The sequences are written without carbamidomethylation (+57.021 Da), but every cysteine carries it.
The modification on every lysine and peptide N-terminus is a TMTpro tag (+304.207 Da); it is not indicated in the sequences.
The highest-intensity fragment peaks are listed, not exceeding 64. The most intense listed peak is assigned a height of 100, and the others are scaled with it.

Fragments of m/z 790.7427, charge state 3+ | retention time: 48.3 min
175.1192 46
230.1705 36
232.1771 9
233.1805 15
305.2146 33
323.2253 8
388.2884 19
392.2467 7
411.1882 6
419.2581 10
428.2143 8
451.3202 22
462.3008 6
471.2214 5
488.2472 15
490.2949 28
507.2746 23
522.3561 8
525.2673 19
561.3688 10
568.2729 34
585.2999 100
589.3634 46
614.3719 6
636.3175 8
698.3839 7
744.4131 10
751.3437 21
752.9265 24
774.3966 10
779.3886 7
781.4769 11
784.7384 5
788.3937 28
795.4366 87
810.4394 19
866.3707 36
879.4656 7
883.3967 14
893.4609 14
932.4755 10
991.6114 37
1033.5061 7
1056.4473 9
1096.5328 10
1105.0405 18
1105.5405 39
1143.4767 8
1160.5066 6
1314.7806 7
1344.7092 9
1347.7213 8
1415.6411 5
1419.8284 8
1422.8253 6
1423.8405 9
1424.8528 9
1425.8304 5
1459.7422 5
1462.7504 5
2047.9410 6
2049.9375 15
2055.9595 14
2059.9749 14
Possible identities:
1. SDEDDW[Trp->Kynurenin]SKPLPPSER (fairly high)
Modified residues: oxidation to kynurenine on W6; Molecular formula: C90[13C]14H162N22[15N]4O36; Error: +2.8 ppm; Matched intensity: 52%; Bonds covered: 12 of 14; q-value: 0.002; Observed mass: 2369.206 Da; Order not shown by the fragments: P12-E14
Peak identities: y1 at 175.12, y4 at 488.25, y5 at 585.30, y6 at 698.38, y7 at 795.44, y8²⁺ at 614.37, y9 at 1314.78, y10²⁺ at 752.93, y11²⁺ at 810.44, y13²⁺ at 932.48, b1 at 392.25, b2 at 507.27, b3 at 636.32, b4 at 751.34, b5 at 866.37, b6 at 1056.45, b7 at 1143.48, b8²⁺ at 788.39, b10²⁺ at 893.46, y4-NH3 at 471.22, y5-NH3 at 568.27, y10-NH3²⁺ at 744.41, b8-H2O²⁺ at 779.39, p-H2O³⁺ at 784.74, internal PPSE at 411.19, whole tag at 305.21

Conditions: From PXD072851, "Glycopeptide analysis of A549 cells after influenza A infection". Sample details: organism: Homo sapiens; influenza A virus; strain: A549; material: cells; fraction: F13. Peptides were produced with trypsin as the protease. Fragmentation by HCD.